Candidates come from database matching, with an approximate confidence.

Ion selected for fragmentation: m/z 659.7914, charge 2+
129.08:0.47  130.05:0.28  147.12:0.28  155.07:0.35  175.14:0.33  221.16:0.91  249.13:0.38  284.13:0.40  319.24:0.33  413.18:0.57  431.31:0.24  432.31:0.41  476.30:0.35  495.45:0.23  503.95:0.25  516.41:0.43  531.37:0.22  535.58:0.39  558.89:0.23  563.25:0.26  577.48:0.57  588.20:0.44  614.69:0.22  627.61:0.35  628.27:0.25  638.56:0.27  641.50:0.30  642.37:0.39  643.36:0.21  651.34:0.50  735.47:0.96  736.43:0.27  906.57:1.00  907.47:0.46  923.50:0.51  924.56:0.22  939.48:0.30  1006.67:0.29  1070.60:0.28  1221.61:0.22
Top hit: TFM(+15.99)GMGTTGGGSAK [0.55]; TFMGM(+15.99)GTTGGGSAK [0.40]
Source protein: Phosphate carrier, putative (TGME49_278990, A0A125YTR3) | Residues: 465-478
Annotated peaks, assuming the first:
129.08:0.47 [n/a]  130.05:0.28 [n/a]  147.12:0.28 [y1]  155.07:0.35 [n/a]  175.14:0.33 [n/a]  221.16:0.91 [a2]  249.13:0.38 [b2]  284.13:0.40 [n/a]  319.24:0.33 [n/a]  413.18:0.57 [n/a]  431.31:0.24 [n/a]  432.31:0.41 [n/a]  476.30:0.35 [y6]  495.45:0.23 [n/a]  503.95:0.25 [n/a]  516.41:0.43 [n/a]  531.37:0.22 [n/a]  535.58:0.39 [n/a]  558.89:0.23 [n/a]  563.25:0.26 [n/a]  577.48:0.57 [y7]  588.20:0.44 [n/a]  614.69:0.22 [n/a]  627.61:0.35 [n/a]  628.27:0.25 [n/a]  638.56:0.27 [n/a]  641.50:0.30 [b6]  642.37:0.39 [n/a]  643.36:0.21 [n/a]  651.34:0.50 [n/a]  735.47:0.96 [y9]  736.43:0.27 [y9 M+1]  906.57:1.00 [n/a]  907.47:0.46 [n/a]  923.50:0.51 [y11]  924.56:0.22 [y11 M+1]  939.48:0.30 [b10-H2O]  1006.67:0.29 [n/a]  1070.60:0.28 [y12]  1221.61:0.22 [n/a]

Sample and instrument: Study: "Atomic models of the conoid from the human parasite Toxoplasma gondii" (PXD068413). Biological source: Toxoplasma gondii. The proteins were cleaved with trypsin. Which instrument? Orbitrap Eclipse. Fragment m/z values are accurate only to about 0.5.